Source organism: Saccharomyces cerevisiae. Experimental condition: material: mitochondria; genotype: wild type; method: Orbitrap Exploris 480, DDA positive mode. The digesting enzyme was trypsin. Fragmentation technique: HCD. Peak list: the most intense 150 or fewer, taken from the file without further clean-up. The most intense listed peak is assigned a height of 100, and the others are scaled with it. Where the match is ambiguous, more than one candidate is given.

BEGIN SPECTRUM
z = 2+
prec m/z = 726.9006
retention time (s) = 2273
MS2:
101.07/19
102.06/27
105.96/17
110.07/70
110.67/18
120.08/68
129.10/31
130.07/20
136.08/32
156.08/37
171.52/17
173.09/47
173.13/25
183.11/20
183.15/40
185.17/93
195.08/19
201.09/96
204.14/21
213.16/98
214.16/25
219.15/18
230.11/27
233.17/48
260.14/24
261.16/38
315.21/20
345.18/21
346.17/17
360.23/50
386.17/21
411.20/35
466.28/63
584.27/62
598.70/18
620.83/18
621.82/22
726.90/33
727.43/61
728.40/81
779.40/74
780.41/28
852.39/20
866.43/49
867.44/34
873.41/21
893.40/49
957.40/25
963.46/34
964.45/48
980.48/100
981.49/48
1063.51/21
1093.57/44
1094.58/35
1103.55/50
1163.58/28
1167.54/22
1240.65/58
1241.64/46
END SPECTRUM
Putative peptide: VIFLNSPTDYRK (0.99)
Calculated mass: 1451.7773 Da; Error: +6.5 ppm; Observed mass: 1451.787 Da; Residues whose order the peaks leave open: V1-I2, P7-D9, Y10-K12
Fragment matches: 120.08 -> imm(F) | 129.10 -> y1-H2O | 136.08 -> imm(Y) | 185.17 -> a2 | 213.16 -> b2 | 214.16 -> b2+i | 360.23 -> b3 | 466.28 -> y3 | 620.83 -> y10²⁺ | 726.90 -> precursor²⁺ | 779.40 -> y6 | 780.41 -> y6+i | 866.43 -> y7 | 963.46 -> y8-NH3 | 980.48 -> y8 | 1093.57 -> y9 | 1240.65 -> y10 | 1241.64 -> y10+i